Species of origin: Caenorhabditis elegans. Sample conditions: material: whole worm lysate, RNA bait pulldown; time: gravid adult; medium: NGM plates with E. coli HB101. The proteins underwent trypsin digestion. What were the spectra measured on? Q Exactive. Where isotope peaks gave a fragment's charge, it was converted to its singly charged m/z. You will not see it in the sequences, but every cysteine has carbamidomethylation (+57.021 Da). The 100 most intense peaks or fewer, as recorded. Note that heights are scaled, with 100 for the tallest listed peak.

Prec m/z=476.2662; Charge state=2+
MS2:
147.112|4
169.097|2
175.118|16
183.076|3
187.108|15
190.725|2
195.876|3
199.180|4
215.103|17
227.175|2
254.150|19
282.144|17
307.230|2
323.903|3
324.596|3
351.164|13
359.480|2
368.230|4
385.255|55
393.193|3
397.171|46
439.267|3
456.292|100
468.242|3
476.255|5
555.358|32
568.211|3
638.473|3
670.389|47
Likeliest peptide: [Gln->pyro-Glu]-QAVDVAPLR (confidence 0.99)
Mods: cyclisation to pyroglutamate on the N-terminus | Elemental formula: C42H70N12O13 | Monoisotopic mass: 950.5185 Da | Precursor error: -0.7 ppm | Backbone bonds with an ion: 6 of 8 | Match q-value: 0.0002 | Species: Caenorhabditis elegans | Observed mass: 950.518 Da
Marked peaks: y1 at 175.12, y3 at 385.26, y4 at 456.29, y5 at 555.36, y6 at 670.39, b2 at 183.08, b3 at 282.14, b4 at 397.17, y3-NH3 at 368.23, y4-NH3 at 439.27, a3 at 254.15, internal AP at 169.10, internal VD-CO at 187.11, internal VD at 215.10